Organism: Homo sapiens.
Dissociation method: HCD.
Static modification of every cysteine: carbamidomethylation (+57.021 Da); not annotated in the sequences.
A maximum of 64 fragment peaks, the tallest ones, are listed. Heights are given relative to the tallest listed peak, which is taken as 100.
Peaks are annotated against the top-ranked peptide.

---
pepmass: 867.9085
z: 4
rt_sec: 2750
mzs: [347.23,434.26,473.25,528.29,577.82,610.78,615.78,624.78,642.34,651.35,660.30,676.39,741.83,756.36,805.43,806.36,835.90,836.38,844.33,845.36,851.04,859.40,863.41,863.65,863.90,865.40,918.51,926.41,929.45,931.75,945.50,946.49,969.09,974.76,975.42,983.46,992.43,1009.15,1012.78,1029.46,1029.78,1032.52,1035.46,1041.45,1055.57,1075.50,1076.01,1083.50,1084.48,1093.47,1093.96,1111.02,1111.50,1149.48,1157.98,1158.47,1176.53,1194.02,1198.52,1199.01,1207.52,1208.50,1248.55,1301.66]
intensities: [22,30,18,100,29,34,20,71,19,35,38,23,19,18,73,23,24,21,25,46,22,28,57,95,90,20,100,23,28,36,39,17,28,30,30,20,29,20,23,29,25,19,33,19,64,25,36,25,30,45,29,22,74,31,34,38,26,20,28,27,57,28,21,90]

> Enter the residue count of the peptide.
Peptide length = 30 residues.

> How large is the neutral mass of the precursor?
Neutral mass = 4 × (m/z − 1.00728) = 3467.605 Da.

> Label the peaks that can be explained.
347.23	y3
434.26	y4
528.29	y9^2
577.82	y10^2
615.78	b11-H2O^2
624.78	b11^2
642.34	y11^2
660.30	b12^2
676.39	y6
741.83	b13^2
805.43	y7
806.36	b14^2
844.33	b7
851.04	b22^3
863.41	p-H2O^4
863.65	p-NH3^4
863.90	p-NH3^4 iso1
865.40	y15^2
918.51	y8
926.41	b16-NH3^2
929.45	y16^2
931.75	b24^3
974.76	b25^3
992.43	b17^2
1009.15	y26^3
1041.45	b27^3
1055.57	y9
1075.50	y18^2
1076.01	y18^2 iso1
1083.50	a10
1084.48	b19-H2O^2
1093.47	b19^2
1111.02	y19^2
1111.50	b10
1149.48	b20-NH3^2
1157.98	b20^2
1198.52	b21-H2O^2
1199.01	b21-NH3^2
1207.52	b21^2
1248.55	b11

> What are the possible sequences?
EGEQEDRPGLHAYEKEDSDEVHLEELSLSK
Estimated confidence: 0.99
Also possible: none close

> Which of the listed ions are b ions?
b7, b10, b11, b12, b13, b14, b17, b19, b20, b21, b22, b24, b25 and b27.

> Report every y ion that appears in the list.
y3, y4, y6, y7, y8, y9, y10, y11, y15, y16, y18, y19 and y26.

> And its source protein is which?
Lymphocyte-specific protein 1 (LSP1, P33241), residues 113 to 142.